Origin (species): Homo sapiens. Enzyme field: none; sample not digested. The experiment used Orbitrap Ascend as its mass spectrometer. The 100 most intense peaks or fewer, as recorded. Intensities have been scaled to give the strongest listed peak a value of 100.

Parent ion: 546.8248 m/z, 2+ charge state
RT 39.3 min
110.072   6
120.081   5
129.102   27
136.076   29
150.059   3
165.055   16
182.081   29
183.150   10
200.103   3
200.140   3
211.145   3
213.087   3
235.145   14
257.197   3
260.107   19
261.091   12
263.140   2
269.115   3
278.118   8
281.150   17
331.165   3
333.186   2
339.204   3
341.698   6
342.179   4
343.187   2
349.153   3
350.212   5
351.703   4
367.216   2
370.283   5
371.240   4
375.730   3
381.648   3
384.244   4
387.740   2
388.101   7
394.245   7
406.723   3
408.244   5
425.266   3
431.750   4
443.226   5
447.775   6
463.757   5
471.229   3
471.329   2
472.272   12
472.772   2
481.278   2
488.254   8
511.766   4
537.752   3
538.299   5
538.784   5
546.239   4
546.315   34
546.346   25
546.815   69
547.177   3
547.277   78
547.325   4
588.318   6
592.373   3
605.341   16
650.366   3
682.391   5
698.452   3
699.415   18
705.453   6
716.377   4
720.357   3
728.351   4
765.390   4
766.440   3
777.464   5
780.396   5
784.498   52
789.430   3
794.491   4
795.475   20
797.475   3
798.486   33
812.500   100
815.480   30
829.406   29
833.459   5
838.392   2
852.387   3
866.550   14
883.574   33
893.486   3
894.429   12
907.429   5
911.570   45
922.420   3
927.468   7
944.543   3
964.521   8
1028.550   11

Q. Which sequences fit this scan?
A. KKITNNIVY
ID confidence: 99%

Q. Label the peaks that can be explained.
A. 136.076 = Imm-Y, 182.081 = y1, 257.197 = b2, 263.140 = y2-H2O, 281.150 = y2, 341.698 = b6-NH3^2, 342.179 = int. NNI, 350.212 = b6^2, 370.283 = b3, 443.226 = int. ITNN, 447.775 = b8-NH3^2, 471.329 = b4, 682.391 = b6-NH3, 699.415 = b6, 794.491 = b7-H2O, 795.475 = b7-NH3, 812.500 = b7, 883.574 = a8, 911.570 = b8

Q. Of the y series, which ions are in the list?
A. y1 and y2.